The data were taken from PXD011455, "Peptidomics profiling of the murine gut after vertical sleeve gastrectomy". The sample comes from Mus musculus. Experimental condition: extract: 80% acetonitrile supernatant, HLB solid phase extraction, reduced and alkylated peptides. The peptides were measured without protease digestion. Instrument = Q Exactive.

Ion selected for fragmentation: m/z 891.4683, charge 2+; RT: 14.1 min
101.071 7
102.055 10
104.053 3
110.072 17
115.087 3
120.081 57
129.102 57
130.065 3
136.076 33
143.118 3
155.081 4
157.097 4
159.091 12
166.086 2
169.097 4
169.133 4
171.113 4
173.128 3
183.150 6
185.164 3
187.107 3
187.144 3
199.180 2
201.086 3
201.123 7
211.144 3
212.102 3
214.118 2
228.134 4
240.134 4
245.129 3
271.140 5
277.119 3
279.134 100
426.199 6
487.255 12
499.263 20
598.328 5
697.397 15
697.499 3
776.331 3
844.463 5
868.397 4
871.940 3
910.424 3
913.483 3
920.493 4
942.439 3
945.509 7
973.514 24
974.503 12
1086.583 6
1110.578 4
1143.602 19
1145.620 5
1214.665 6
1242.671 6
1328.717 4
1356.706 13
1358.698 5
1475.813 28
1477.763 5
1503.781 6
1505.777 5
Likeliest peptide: RNIDVVFELGVNFPY [99%]
PTMs: none
Theoretical neutral mass: 1780.9148 Da
Precursor error: +4.1 ppm
Intensity explained: 68%
Cleavages seen: 10 of 14
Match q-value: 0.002
Protein's organism: Mus musculus
Observed mass: 1780.922 Da
Interpreted peaks: 279.134 is y2, 426.199 is y3, 499.263 is b4, 598.328 is b5, 697.397 is b6, 844.463 is b7, 973.514 is b8, 487.255 is b8++, 1086.583 is b9, 1143.602 is b10, 1242.671 is b11, 1356.706 is b12, 1503.781 is b13, 945.509 is a8, 1328.717 is a12, 129.102 is internal GV-CO, 143.118 is internal LG-CO, 157.097 is internal GV, 171.113 is internal LG, 214.118 is internal VN, 228.134 is internal NI, 271.140 is internal GVN, 102.055 is Imm-E, 120.081 is Imm-F, 136.076 is Imm-Y